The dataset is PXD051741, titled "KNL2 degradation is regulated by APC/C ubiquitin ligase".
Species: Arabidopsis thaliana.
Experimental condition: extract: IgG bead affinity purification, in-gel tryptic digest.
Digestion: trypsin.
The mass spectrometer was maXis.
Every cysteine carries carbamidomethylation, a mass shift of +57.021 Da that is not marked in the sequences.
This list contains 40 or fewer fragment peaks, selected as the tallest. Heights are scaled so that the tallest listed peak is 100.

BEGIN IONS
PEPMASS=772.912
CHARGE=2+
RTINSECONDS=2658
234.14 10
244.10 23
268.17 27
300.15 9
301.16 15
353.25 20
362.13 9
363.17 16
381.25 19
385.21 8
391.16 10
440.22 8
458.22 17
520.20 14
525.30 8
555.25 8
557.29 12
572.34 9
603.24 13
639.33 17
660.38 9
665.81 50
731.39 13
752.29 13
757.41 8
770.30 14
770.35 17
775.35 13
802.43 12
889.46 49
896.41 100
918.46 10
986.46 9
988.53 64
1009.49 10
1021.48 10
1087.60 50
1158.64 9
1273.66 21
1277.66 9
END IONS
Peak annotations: y6 = 731.39 | y7 +A = 802.43 | y8 +S = 889.46 | y9 +V = 988.53 | y10 +V = 1087.60 | y11 +A = 1158.64 | y12 +N[+0.9840] = 1273.66 | b5 = 458.22 | b6 +V = 557.29 | b5-H2O = 440.22 | b7-NH3 = 639.33 | int(ALN[+0.9840]) = 300.15 | int(N[+0.9840]AVV) = 385.21
Best match: SALN[+0.9840]AVVSANEELVK (prob. 99%)
Modified residues: deamidation on N4 | Molecular formula: C66H113N17O25 | Calculated monoisotopic mass: 1543.8094 Da | Order not shown by the fragments: S1-L3, N10-K15